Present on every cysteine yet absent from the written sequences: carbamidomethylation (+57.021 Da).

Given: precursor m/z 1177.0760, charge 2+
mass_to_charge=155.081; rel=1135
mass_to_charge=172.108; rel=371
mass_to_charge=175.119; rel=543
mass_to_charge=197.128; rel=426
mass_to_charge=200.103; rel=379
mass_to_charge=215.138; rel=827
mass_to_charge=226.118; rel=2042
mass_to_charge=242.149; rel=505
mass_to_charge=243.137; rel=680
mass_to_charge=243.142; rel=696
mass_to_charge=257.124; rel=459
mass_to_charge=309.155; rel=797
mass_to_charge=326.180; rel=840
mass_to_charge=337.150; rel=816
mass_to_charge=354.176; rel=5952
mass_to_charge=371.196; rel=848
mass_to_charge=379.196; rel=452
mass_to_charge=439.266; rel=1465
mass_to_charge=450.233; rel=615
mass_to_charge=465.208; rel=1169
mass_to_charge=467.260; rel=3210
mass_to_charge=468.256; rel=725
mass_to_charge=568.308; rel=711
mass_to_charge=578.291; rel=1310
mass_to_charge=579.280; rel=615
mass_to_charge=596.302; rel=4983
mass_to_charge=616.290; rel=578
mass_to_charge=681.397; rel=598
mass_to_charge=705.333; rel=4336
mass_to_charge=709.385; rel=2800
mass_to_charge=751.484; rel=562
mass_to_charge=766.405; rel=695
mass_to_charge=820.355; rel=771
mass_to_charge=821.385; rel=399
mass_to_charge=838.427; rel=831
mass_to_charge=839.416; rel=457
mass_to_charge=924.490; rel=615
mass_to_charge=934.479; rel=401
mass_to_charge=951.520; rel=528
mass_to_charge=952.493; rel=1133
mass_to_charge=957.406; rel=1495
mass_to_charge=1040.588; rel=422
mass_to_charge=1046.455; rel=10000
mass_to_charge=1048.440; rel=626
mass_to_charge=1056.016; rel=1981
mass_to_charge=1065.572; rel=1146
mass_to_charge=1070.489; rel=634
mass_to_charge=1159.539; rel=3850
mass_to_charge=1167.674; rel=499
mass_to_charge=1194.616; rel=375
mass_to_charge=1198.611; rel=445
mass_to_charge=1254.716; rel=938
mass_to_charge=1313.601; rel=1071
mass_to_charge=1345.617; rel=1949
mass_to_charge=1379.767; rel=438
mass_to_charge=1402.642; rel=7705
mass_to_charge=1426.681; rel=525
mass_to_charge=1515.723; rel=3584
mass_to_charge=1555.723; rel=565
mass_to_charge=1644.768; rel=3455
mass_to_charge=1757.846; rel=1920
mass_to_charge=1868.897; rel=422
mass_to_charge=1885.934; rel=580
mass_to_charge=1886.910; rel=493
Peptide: LEPGAQIEIGWLPEDCRALDA (near certain, 99%)
Modifications: only the fixed ones
Precursor error: -1.9 ppm
Matched intensity: 76%
Bonds covered: 10 of 20
Protein: Spermidine/putrescine import ATP-binding protein PotA (potA, Q5LMU0)
Residues: 352-372
Observed mass: 2352.137 Da
Stretches of unproven order: L1-E2, P3-Q6, P13-E14, C16-A21
Assignments:
* 155.081 = PG internal
* 172.108 = AQ-CO internal
* 200.103 = AQ internal
* 215.138 = a2
* 226.118 = PGA internal
* 242.149 = QI internal
* 243.137 = b2
* 257.124 = GAQ internal
* 354.176 = PGAQ internal
* 371.196 = y4-H2O
* 379.196 = b4-H2O
* 450.233 = b5-H2O
* 467.260 = PGAQI internal
* 568.308 = a6
* 578.291 = b6-H2O
* 579.280 = b6-NH3
* 596.302 = b6
* 705.333 = y6
* 709.385 = b7
* 820.355 = y7
* 838.427 = b8
* 934.479 = b9-NH3
* 951.520 = b9
* 1046.455 = y9
* 1056.016 = y19++
* 1159.539 = y10
* 1194.616 = b11
* 1345.617 = y11
* 1402.642 = y12
* 1515.723 = y13
* 1644.768 = y14
* 1757.846 = y15
* 1868.897 = y16-NH3

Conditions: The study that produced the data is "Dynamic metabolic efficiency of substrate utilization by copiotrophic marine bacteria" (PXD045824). Organisms in this study: Alteromonas macleodii and Ruegeria pomeroyi DSS-3. Conditions of this sample: strain: DSS-3; material: cells; medium: glucose + acetate. The peptides result from digestion with trypsin. The instrument used was Orbitrap Fusion.